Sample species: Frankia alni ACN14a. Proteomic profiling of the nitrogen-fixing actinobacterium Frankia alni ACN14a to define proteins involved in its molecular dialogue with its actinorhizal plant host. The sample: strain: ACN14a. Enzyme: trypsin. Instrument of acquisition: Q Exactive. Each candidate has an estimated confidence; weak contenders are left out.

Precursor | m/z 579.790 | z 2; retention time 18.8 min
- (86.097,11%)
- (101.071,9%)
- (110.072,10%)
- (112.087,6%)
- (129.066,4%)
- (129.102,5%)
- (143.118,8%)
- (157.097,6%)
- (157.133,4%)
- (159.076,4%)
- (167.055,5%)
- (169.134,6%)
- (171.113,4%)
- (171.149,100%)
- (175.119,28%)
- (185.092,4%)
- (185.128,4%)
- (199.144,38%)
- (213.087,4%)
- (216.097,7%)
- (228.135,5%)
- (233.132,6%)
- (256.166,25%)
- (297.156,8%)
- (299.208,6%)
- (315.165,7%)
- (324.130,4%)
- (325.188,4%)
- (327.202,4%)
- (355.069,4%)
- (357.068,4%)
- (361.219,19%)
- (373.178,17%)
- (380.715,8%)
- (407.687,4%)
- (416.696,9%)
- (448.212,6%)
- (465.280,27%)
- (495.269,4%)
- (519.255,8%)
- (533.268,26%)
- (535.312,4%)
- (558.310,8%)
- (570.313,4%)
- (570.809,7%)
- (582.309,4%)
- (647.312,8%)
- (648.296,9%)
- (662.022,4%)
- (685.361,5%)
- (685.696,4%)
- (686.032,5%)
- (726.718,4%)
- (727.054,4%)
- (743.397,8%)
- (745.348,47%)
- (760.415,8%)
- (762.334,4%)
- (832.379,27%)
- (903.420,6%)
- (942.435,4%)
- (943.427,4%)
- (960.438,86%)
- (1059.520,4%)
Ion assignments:
mz,ion
101.071,GA-CO internal
112.087,imm(R-NH3)
129.066,GA internal
129.102,VG-CO internal
157.097,VG internal
159.076,AS internal
171.149,a2
175.119,y1
185.092,SP internal
199.144,b2
213.087,PD internal
216.097,GAS internal
228.135,VGA internal
256.166,b3
299.208,a4
315.165,VGAS internal
327.202,b4
361.219,y3
373.178,y7 2+
407.687,y8-H2O 2+
416.696,y8 2+
533.268,y5
648.296,y6
745.348,y7
832.379,y8
903.420,y9
942.435,y10-H2O
960.438,y10
Peptide call: VVGASPDGDSVR
Assignment confidence: 99%
Mods: none
Theoretical neutral mass: 1157.5677 Da
Matched intensity: 70%
Taxon: Frankia alni
Order taken from the database: G8-D9, S10-V11